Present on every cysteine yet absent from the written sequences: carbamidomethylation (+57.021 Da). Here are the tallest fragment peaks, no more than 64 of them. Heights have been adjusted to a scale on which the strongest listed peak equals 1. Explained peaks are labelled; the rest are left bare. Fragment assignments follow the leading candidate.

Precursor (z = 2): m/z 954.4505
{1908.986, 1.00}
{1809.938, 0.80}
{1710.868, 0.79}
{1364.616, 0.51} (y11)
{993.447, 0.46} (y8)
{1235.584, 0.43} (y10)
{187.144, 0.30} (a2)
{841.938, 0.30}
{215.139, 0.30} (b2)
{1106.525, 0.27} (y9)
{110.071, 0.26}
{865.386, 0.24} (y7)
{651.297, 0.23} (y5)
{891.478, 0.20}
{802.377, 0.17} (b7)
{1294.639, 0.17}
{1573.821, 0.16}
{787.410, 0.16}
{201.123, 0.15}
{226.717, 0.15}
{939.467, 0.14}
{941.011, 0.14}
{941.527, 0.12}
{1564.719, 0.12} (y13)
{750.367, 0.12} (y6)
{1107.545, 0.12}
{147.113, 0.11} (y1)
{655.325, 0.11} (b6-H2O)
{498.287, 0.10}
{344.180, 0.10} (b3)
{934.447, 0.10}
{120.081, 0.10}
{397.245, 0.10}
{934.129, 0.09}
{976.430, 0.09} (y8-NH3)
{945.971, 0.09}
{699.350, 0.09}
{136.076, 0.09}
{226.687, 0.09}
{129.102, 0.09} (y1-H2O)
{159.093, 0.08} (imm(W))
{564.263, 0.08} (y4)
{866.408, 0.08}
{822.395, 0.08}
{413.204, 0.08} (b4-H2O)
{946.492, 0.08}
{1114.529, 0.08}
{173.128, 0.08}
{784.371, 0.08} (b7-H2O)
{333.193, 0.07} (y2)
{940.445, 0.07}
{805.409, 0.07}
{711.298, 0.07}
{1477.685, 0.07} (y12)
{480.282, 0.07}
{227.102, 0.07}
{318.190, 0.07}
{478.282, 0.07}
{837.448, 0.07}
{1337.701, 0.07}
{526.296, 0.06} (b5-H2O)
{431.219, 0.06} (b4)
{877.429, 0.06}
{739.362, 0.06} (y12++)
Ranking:
1. TLESLEEIQDVSCAWK (confidence 90%)
Mods: only the fixed ones; Formula: C82H130N20O30S; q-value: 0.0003; Protein: ATP-dependent RNA helicase DDX50 (DDX50, Q9BQ39); Location: 591-606; Taxon: Homo sapiens; Cleavage: one end was not made by the enzyme; Residues the ladder does not order: T1-L2, C13-A14

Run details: The sample analysed here came from Homo sapiens. Recorded for this sample: material: cell lysate immunoprecipitate; genotype: USP20-Flag overexpression; treatment: anti-Flag (USP20-Flag) pull-down. Digested with trypsin. Instrument of acquisition: Orbitrap Exploris 480. Peaks come from MaxQuant's processed lists, in which most multiply charged fragments are given as 1+.